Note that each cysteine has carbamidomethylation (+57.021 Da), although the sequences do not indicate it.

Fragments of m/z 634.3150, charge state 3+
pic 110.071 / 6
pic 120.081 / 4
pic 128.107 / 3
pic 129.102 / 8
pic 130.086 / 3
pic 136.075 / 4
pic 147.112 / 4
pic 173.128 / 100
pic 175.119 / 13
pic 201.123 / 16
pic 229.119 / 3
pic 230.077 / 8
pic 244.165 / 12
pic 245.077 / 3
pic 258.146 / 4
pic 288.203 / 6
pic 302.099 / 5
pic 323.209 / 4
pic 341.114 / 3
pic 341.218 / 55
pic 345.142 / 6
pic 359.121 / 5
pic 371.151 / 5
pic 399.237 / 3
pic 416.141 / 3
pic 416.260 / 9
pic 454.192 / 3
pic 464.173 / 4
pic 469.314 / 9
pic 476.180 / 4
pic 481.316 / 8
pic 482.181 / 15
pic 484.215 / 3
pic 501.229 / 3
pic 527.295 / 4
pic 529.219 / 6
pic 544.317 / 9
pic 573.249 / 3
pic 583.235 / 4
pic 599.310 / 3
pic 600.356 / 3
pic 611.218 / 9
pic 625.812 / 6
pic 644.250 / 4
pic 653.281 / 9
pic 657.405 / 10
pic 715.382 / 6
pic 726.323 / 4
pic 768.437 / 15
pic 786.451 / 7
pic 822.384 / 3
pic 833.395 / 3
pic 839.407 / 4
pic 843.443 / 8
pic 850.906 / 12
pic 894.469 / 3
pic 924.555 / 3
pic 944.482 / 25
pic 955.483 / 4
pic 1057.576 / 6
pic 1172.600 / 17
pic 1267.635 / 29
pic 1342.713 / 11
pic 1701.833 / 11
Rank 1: SLGGDEGLDITQDMKPPK
Confidence: very high, 99%
Not ruled out: none in contention
Formula: C80H133N21O30S | Monoisotopic mass: 1899.9248 Da | Backbone bonds with an ion: 13 of 17 | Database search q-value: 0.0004 | Precursor neutral mass: 1899.923 Da
Explained peaks: {"y1+": 147.112, "y2+": 244.165, "y3+": 341.218, "y4+": 469.314, "y5+": 600.356, "y6+": 715.382, "y7+": 843.443, "y8+": 944.482, "y9+": 1057.576, "y10+": 1172.600, "y12+": 1342.713, "y16++": 850.906, "b2+": 201.123, "b3+": 258.146, "y1-H2O+": 129.102, "y1-NH3+": 130.086, "y3-H2O+": 323.209, "a2+": 173.128, "int. LD": 229.119, "int. GGD": 230.077, "int. DE": 245.077, "int. GDE": 302.099, "int. TQD": 345.142, "int. GGDE": 359.121, "int. TQDM": 476.180}

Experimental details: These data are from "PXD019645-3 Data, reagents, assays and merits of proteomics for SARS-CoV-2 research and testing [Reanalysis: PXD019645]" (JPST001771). Experimental condition: material: cells. The proteins were cleaved with trypsin. Instrument: Orbitrap Fusion Lumos.